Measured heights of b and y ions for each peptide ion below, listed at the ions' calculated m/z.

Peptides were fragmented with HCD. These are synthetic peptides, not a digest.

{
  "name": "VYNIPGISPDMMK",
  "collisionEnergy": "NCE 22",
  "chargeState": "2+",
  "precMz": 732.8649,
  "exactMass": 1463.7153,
  "peaks": [[147.11, 3, "y(1)"], [263.14, 5, "b(2)"], [377.18, 42, "b(3)"], [488.24, 5, "y(9)^2"], [490.27, 19, "b(4)"], [544.78, 1, "y(10)^2"], [587.32, 1, "b(5)"], [621.27, 1, "y(5)"], [708.31, 5, "y(6)"], [757.42, 3, "b(7)"], [878.41, 4, "y(8)"], [975.46, 100, "y(9)"], [1088.55, 2, "y(10)"], [1202.59, 5, "y(11)"]]
}

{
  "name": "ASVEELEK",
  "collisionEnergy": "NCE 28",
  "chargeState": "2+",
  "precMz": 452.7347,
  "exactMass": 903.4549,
  "peaks": [[147.11, 37, "y(1)"], [159.08, 49, "b(2)"], [258.14, 17, "b(3)"], [276.16, 15, "y(2)"], [373.70, 36, "y(6)^2"], [389.24, 6, "y(3)"], [417.22, 13, "y(7)^2"], [518.28, 30, "y(4)"], [629.31, 16, "b(6)"], [647.32, 99, "y(5)"], [746.39, 100, "y(6)"], [833.43, 41, "y(7)"]]
}

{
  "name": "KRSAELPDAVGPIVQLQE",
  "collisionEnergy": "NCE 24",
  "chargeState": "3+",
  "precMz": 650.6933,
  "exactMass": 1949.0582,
  "peaks": [[148.06, 99, "y(1)"], [276.12, 32, "y(2)"], [389.20, 10, "y(3)"], [484.76, 7, "b(9)^2"], [534.30, 16, "b(10)^2"], [562.81, 19, "b(11)^2"], [572.32, 4, "b(5)"], [611.33, 4, "b(12)^2"], [667.88, 56, "b(13)^2"], [685.40, 5, "b(6)"], [717.41, 61, "b(14)^2"], [781.44, 100, "b(15)^2"], [782.45, 21, "b(7)"], [826.47, 11, "y(7)"], [837.98, 72, "b(16)^2"], [883.49, 8, "y(8)"], [897.48, 5, "b(8)"], [902.01, 42, "b(17)^2"]]
}

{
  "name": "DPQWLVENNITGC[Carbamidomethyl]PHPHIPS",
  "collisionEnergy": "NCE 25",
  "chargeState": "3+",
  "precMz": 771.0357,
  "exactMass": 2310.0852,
  "peaks": [[106.05, 4, "y(1)"], [203.10, 100, "y(2)"], [213.09, 11, "b(2)"], [316.19, 7, "y(3)"], [341.15, 31, "b(3)"], [392.71, 6, "y(7)^2"], [472.72, 3, "y(8)^2"], [501.23, 7, "y(9)^2"], [527.22, 35, "b(4)"], [550.30, 11, "y(5)"], [551.76, 11, "y(10)^2"], [608.30, 5, "y(11)^2"], [640.31, 34, "b(5)"], [665.32, 6, "y(12)^2"], [722.34, 12, "y(13)^2"], [739.38, 19, "b(6)"], [784.41, 17, "y(7)"], [786.86, 30, "y(14)^2"], [836.40, 48, "y(15)^2"], [868.42, 8, "b(7)"], [892.94, 57, "y(16)^2"], [944.44, 4, "y(8)"], [982.46, 5, "b(8)"], [985.98, 36, "y(17)^2"], [998.46, 13, "b(17)^2"], [1001.46, 15, "y(9)"], [1050.01, 7, "y(18)^2"], [1055.00, 18, "b(18)^2"], [1096.51, 13, "b(9)"], [1102.51, 30, "y(10)"], [1103.53, 12, "b(19)^2"], [1209.59, 4, "b(10)"]]
}

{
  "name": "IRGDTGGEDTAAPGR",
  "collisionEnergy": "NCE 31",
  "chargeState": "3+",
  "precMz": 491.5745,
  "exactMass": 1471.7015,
  "peaks": [[165.10, 17, "y(3)^2"], [175.12, 9, "y(1)"], [200.62, 4, "y(4)^2"], [286.66, 4, "y(6)^2"], [329.19, 85, "y(3)"], [393.69, 12, "b(8)^2"], [400.23, 96, "y(4)"], [442.24, 13, "b(4)"], [451.20, 9, "b(9)^2"], [471.27, 100, "y(5)"], [501.73, 23, "b(10)^2"], [572.32, 39, "y(6)"], [600.31, 24, "b(6)"], [657.33, 50, "b(7)"], [687.34, 32, "y(7)"], [786.37, 41, "b(8)"], [901.40, 33, "b(9)"], [1002.45, 7, "b(10)"]]
}

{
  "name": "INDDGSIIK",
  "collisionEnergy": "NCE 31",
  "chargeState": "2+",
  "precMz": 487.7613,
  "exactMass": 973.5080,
  "peaks": [[147.11, 46, "y(1)"], [228.13, 48, "b(2)"], [260.20, 14, "y(2)"], [343.16, 7, "b(3)"], [431.22, 5, "y(8)^2"], [517.33, 23, "y(5)"], [632.36, 25, "y(6)"], [747.39, 82, "y(7)"], [861.43, 100, "y(8)"]]
}

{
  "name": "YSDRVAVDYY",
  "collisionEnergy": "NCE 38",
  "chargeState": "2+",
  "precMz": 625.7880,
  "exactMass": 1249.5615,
  "peaks": [[182.08, 38, "y(1)"], [251.10, 41, "b(2)"], [311.15, 1, "b(5)^2"], [345.14, 12, "y(2)"], [346.67, 1, "b(6)^2"], [366.13, 1, "b(3)"], [453.72, 1, "b(8)^2"], [460.17, 1, "y(3)"], [522.23, 17, "b(4)"], [559.24, 1, "y(4)"], [621.30, 6, "b(5)"], [692.34, 20, "b(6)"], [791.40, 10, "b(7)"], [885.45, 1, "y(7)"], [906.43, 100, "b(8)"], [1000.47, 1, "y(8)"], [1069.49, 5, "b(9)"], [1087.51, 2, "y(9)"]]
}